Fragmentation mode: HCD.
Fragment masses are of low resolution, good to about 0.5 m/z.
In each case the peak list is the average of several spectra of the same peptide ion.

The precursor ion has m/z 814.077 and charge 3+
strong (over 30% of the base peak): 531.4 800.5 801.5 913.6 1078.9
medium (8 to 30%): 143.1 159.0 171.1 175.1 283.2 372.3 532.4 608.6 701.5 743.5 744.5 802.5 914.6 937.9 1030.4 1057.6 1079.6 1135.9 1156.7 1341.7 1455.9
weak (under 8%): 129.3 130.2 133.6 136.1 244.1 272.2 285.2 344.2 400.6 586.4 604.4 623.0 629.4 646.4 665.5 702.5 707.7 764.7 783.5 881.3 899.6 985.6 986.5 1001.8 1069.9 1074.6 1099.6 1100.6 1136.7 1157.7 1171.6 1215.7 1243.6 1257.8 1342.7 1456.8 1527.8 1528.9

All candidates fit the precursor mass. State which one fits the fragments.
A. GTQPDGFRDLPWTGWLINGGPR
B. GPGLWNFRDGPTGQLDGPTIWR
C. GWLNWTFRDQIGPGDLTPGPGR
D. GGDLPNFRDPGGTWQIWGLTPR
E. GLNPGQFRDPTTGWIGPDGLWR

Result: E, GLNPGQFRDPTTGWIGPDGLWR. b and y ions with a match: 6 for A, 3 for B, 5 for C, 8 for D and 24 for E.

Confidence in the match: very high, 99%
Fragment annotation:
| m/z | ion |
|---|---|
| 143.1 | a2 or b3(2+) |
| 159.0 | imm(W) |
| 171.1 | b2 |
| 175.1 | y1 |
| 285.2 | b3 |
| 344.2 | y2-17 |
| 372.3 | y6(2+) |
| 531.4 | y4 |
| 532.4 | y4 iso1 |
| 646.4 | y5 |
| 743.5 | y6 |
| 744.5 | y6 iso1 |
| 764.7 | b14(2+) |
| 783.5 | y7-17 |
| 800.5 | y7 |
| 801.5 | y7 iso1 |
| 913.6 | y8 |
| 914.6 | y8 iso1 |
| 937.9 | y16(2+) |
| 985.6 | b9 |
| 986.5 | b9 iso1 |
| 1001.8 | y17(2+) |
| 1030.4 | y18(2+) |
| 1078.9 | y19(2+) |
| 1099.6 | y9 |
| 1100.6 | y9 iso1 |
| 1135.9 | y20(2+) |
| 1156.7 | y10 |
| 1157.7 | y10 iso1 |
| 1257.8 | y11 |
| 1341.7 | b13 |
| 1342.7 | b13 iso1 |
| 1455.9 | y13 |
| 1456.8 | y13 iso1 |
| 1527.8 | b14 |
| 1528.9 | b14 iso1 |